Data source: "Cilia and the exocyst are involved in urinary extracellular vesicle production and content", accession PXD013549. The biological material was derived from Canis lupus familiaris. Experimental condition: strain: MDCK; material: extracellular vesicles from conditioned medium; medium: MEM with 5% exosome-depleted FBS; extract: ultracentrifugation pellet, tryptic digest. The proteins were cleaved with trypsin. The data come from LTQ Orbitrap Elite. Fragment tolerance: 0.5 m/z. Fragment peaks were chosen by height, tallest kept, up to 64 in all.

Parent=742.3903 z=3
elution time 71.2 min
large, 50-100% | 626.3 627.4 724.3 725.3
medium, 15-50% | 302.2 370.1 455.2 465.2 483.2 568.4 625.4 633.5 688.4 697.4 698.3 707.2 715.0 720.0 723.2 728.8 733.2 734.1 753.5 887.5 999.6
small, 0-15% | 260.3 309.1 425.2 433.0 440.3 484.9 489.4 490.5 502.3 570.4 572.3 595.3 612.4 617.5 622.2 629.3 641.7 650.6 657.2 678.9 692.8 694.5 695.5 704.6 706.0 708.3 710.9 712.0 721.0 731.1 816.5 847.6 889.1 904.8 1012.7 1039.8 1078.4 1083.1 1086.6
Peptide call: LKQLAEEQAQAQAQAQAAAEK, probability 99%
Modifications: none
Elemental formula: C93H157N29O34
Explained intensity: 20%
Bond coverage: 9 of 20
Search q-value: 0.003
Source protein: Plectin (PLEC, A0A8I3N0L9)
Organism: Canis lupus
Measured neutral mass: 2224.149 Da
Peak annotations: 370.1 -> b3; 465.2 -> b4-H2O; 483.2 -> b4; 489.4 -> y5; 570.4 -> b10^2+; 617.5 -> y6; 688.4 -> y7; 698.3 -> y14-H2O^2+; 707.2 -> y14^2+; 816.5 -> y8; 887.5 -> y9; 1086.6 -> y11